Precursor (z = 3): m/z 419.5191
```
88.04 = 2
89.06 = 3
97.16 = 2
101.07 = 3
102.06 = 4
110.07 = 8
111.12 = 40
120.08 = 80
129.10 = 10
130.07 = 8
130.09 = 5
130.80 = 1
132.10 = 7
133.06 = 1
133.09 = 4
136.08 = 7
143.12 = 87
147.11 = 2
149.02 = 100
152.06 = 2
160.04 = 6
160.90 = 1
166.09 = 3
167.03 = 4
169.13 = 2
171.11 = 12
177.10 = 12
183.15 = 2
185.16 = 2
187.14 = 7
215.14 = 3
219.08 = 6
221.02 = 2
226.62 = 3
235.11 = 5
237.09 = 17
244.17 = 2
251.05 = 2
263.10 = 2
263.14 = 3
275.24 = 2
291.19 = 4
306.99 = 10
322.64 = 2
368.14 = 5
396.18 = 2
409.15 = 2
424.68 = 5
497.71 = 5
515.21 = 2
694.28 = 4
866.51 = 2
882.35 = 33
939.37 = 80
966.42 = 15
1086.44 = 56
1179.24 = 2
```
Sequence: AVGYSC(cam)M(ox)PNNK
Reliability: very likely
Formula: C51H81N15O18S2
Matched intensity: 30%
Backbone bonds with an ion: 4 of 10
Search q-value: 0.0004
Organism: Mus musculus
Precursor neutral mass: 1255.535 Da
Residues the ladder does not order: A1-V2, Y4-P8
Interpreted peaks: 129.10 = y1-H2O; 130.09 = y1-NH3; 136.08 = Imm-Y; 143.12 = a2; 147.11 = y1; 171.11 = b2; 515.21 = y8++; 882.35 = b8; 1086.44 = y9

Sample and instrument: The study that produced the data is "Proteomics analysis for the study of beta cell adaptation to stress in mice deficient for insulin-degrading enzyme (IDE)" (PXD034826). The origin of the sample is Mus musculus. Recorded for this sample: strain: NOD; material: pancreatic islets. Proteolytic enzyme: trypsin. Instrument used: timsTOF. Processing: isotope clusters collapsed and converted to charge 1; other peaks left as measured.